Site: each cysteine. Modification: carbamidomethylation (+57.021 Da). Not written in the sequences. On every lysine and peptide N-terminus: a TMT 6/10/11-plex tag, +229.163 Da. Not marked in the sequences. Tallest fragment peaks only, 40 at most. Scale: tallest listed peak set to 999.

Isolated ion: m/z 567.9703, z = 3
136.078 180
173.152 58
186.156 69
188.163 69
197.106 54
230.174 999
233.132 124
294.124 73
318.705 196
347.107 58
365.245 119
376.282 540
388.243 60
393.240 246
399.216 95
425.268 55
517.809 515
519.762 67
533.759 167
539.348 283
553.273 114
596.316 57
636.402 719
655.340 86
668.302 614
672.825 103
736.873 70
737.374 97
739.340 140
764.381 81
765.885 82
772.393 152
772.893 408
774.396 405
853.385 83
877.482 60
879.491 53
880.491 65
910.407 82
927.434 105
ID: YCDANGRPYK
Probability correct: 99%
Modified residues: only the fixed ones
Monoisotopic mass: 1700.8710 Da
Explained intensity: 70%
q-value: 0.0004
Protein match: Peptidoglycan-binding LysM (Dhaf_2242, B8FSR2)
Position in protein: 266-275
Stretches of unproven order: none
Peak annotations: [(230.174, "whole tag"), (636.402, "y3"), (668.302, "b3"), (376.282, "y1"), (517.809, "y7^2"), (539.348, "y2"), (393.240, "b1"), (318.705, "y3^2"), (136.078, "imm(Y)"), (533.759, "b7^2"), (739.340, "b4"), (365.245, "a1"), (553.273, "b2"), (399.216, "ANGR internal"), (655.340, "y9^2"), (853.385, "b5"), (910.407, "b6"), (388.243, "y4-NH3^2"), (347.107, "CDA internal"), (425.268, "y5^2")]

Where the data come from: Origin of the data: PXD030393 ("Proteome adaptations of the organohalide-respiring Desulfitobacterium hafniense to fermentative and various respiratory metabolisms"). The sample derives from Desulfitobacterium hafniense DCB-2. Conditions of this sample: strain: DCB-2; material: cells; extract: OFF-Gel peptide fraction; fraction: 12. The digest was prepared with trypsin. The peptide ions were fragmented by HCD; the mass spectrometer was Orbitrap Fusion Lumos.